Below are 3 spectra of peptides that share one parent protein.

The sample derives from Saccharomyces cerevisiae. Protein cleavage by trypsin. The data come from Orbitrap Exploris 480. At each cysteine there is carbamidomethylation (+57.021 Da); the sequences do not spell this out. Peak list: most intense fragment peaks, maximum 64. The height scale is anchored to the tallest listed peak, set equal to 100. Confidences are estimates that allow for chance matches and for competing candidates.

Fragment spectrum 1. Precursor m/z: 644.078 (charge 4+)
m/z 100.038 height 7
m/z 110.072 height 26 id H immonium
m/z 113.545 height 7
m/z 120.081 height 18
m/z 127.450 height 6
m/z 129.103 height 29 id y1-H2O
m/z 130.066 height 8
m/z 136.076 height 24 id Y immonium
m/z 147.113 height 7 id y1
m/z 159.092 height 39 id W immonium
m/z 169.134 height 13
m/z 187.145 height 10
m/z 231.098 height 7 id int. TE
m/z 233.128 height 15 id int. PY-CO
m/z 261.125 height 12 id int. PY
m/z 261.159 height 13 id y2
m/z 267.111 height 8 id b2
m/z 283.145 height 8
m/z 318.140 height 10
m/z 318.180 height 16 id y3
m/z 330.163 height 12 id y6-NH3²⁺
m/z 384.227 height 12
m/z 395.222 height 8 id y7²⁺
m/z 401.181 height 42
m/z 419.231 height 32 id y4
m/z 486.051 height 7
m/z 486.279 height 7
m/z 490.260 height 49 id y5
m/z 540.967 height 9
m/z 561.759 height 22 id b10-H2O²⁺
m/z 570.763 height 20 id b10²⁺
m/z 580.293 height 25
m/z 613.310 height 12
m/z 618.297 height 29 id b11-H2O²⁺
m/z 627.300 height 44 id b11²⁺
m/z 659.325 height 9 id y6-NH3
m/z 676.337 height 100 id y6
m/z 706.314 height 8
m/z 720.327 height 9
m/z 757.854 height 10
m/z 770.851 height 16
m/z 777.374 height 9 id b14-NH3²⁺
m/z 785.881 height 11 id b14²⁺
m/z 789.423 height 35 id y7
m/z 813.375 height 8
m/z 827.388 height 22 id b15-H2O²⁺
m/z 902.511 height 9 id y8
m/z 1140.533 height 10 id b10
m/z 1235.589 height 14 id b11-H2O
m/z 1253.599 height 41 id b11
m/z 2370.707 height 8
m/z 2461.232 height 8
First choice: HEDGKITEETIPYGTLIWATGNK
Conf.: 99%

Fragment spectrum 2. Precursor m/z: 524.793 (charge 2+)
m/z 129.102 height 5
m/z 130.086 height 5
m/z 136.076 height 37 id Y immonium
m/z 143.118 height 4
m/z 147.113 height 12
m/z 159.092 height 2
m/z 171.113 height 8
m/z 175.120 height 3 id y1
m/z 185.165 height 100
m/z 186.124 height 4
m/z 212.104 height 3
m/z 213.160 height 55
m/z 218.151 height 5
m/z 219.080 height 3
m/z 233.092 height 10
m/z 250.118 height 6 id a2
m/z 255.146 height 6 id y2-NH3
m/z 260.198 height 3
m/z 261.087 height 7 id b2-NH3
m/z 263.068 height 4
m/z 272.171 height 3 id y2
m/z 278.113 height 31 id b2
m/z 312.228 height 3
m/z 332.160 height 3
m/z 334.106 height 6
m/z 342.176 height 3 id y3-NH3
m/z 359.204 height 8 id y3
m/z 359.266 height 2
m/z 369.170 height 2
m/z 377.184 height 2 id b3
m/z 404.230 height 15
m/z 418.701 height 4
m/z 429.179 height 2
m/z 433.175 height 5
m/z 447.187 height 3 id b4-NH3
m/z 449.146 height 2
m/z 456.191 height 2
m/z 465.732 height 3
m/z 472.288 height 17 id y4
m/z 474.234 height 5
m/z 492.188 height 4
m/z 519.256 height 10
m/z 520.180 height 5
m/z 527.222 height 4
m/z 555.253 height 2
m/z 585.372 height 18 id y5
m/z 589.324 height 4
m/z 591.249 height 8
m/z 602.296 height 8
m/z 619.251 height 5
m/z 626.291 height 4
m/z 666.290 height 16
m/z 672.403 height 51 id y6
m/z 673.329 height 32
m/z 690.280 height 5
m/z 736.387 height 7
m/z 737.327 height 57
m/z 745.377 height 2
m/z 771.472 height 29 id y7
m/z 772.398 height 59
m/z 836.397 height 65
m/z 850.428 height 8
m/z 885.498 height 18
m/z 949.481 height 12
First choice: YNVSIISPR
Conf.: 99%
Likely co-fragmented peptide: VLVAM[Oxidation]DWAK, 2+, precursor 524.78. Ions: y1 147.113, b2 213.160, y2 218.151, b3 312.228, y3 404.230, y4 519.256, y5 666.290, y6 737.327, y7 836.397, y8 949.481

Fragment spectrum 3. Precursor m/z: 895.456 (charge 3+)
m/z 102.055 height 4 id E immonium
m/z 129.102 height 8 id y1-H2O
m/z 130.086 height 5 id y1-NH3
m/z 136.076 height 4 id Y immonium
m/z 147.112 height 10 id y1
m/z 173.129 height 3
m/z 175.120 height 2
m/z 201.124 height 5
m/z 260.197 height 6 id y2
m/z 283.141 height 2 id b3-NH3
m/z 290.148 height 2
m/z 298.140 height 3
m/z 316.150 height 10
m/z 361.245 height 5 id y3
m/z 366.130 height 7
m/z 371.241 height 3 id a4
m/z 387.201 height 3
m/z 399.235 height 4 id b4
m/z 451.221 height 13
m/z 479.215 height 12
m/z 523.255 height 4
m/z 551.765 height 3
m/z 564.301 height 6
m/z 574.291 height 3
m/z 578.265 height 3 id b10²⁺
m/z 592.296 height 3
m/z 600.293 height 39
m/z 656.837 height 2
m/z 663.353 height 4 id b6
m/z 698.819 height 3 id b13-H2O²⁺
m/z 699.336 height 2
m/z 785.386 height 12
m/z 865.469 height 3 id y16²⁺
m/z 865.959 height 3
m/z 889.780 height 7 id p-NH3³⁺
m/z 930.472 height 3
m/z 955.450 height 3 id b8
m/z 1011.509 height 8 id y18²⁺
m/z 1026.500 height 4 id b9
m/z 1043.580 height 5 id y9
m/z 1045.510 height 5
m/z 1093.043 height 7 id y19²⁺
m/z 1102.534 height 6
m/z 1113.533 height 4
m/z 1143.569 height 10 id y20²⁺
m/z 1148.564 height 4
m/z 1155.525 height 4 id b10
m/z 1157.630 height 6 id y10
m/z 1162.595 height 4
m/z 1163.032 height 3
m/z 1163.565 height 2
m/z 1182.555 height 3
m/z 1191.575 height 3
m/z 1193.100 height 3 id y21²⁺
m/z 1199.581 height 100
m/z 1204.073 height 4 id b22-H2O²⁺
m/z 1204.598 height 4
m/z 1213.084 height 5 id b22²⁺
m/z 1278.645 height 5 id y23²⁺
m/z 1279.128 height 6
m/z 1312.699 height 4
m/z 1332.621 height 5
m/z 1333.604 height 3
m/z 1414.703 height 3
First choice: KGNVTYYEAEATSINPDRNTVTIK
Conf.: 99%

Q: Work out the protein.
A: Rotenone-insensitive NADH-ubiquinone oxidoreductase, mitochondrial (NDI1, P32340).

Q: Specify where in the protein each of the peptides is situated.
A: YNVSIISPR (77-85), KGNVTYYEAEATSINPDRNTVTIK (119-142), HEDGKITEETIPYGTLIWATGNK (320-342).

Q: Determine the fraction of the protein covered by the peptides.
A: 56 of 513 residues (11%).